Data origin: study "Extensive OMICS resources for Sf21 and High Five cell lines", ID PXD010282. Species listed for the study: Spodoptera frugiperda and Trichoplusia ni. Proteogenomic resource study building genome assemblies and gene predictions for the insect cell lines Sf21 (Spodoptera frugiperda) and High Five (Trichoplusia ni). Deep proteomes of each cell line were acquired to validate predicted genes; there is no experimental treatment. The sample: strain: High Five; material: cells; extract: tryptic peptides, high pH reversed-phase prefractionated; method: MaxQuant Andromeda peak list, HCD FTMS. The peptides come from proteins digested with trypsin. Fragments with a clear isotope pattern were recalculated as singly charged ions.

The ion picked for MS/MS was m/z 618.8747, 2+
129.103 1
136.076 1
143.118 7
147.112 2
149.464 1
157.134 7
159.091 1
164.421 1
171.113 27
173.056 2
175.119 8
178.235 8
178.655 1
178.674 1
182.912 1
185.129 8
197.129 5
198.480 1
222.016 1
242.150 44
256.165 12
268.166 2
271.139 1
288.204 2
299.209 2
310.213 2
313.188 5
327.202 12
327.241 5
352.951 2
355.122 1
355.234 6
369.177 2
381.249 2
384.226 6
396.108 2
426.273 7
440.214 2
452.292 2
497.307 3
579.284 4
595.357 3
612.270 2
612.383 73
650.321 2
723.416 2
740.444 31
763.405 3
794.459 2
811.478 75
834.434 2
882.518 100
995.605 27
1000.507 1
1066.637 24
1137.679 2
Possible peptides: {"VAALAAQPNILR": "99%"}
Molecular formula: C55H97N17O15; Backbone bonds with an ion: 9 of 11; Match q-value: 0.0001; Protein match: Transcription elongation factor B polypeptide 3-like isoform X1 (LOC113496831, A0A7E5VUI4); Protein positions: 796-807; Observed mass: 1235.735 Da; Residues whose order the peaks leave open: P8-I10
What each peak is: 175.119 -> y1+, 288.204 -> y2+, 612.383 -> y5+, 740.444 -> y6+, 811.478 -> y7+, 882.518 -> y8+, 995.605 -> y9+, 1066.637 -> y10+, 1137.679 -> y11+, 171.113 -> b2+, 242.150 -> b3+, 355.234 -> b4+, 426.273 -> b5+, 497.307 -> b6+, 595.357 -> y5-NH3+, 723.416 -> y6-NH3+, 794.459 -> y7-NH3+, 143.118 -> a2+, 327.241 -> a4+, 157.134 -> int(AL-CO), 185.129 -> int(AL), 256.165 -> int(AAL), 271.139 -> int(AAQ), 327.202 -> int(AALA), 384.226 -> int(LAAQ)